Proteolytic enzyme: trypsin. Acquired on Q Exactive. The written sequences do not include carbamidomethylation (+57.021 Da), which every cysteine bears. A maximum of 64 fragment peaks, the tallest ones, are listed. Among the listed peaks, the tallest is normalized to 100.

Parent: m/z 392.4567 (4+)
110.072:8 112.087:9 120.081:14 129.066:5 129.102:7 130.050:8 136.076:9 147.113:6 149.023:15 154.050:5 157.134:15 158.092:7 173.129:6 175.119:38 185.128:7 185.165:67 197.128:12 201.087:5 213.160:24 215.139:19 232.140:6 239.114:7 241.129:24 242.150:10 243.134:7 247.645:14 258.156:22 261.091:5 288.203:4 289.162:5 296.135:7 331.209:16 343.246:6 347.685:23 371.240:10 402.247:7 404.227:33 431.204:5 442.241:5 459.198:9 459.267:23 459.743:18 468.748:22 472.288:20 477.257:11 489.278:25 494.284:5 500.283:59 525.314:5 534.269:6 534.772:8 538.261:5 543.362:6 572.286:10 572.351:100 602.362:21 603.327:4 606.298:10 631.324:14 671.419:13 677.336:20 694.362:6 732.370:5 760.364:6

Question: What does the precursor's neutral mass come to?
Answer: 1565.798 Da [(m/z − 1.00728) × 4].

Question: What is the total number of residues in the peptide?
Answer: A total of 12 residues.

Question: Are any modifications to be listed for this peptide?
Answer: None.

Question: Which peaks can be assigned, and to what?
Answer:
y1 +R	175.119
y3 +YR	494.284
y3++	247.645
y5 +AE	694.362
y5++	347.685
y6++ +I	404.227
y7++ +E	468.748
y8++ +M	534.269
b2 +TR	258.156
b3 +L	371.240
b4 +E	500.283
b5 +M	631.324
b6 +E	760.364
y1-NH3	158.092
y3-NH3	477.257
y4-NH3	606.298
y5-NH3	677.336
y7-H2O++	459.743
b2-NH3	241.129
a3	343.246
a4	472.288
a5	603.327
a6	732.370
Imm-R-NH3	112.087
Imm-Y	136.076

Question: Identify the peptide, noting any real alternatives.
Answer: TRLEMEIAEYRR
Est. probability: 0.99
Alternatives: none
Likely co-fragmented peptide: THGYILSLNR (3+, m/z 391.88): b2 239.114, y2 289.162, b3 296.135, y3 402.247, b4 459.198, y4 489.278, b5 572.286, y5 602.362